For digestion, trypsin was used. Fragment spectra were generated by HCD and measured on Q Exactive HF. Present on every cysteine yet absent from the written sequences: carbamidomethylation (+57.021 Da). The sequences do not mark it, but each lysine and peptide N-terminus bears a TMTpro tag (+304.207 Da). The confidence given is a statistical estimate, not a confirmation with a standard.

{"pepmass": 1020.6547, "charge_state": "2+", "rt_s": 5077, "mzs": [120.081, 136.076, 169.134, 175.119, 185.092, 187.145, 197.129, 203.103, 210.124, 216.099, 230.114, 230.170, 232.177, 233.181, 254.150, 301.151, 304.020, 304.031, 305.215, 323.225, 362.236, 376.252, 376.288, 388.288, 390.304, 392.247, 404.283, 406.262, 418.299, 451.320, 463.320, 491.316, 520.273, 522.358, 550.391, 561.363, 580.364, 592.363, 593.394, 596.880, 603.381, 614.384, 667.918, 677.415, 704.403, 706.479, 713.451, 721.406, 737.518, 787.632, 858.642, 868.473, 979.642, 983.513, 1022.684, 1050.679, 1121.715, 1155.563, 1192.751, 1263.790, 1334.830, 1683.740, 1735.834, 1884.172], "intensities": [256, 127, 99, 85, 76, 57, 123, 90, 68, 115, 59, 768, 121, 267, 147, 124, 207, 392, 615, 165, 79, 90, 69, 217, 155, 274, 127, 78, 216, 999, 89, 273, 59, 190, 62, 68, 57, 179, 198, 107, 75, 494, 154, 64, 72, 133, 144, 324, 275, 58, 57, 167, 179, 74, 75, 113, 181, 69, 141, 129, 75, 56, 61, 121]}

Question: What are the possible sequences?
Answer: KLEAAAAALAAK, 99%

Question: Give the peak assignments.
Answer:
m/z 451.320: y1
m/z 522.358: y2
m/z 593.394: y3
m/z 706.479: y4
m/z 737.518: b1
m/z 979.642: b3
m/z 1050.679: b4
m/z 1121.715: b5
m/z 1192.751: b6
m/z 596.880: b6++
m/z 1263.790: b7
m/z 1334.830: b8
m/z 667.918: b8++
m/z 1022.684: a4
m/z 305.215: whole tag

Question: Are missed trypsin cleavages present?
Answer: Uncut after K1; total 1.

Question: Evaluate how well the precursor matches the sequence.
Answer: The calculated value is m/z 1020.6535, and the resulting error is +1.2 ppm.

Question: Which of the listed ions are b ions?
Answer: b1, b3, b4, b5, b6, b7 and b8.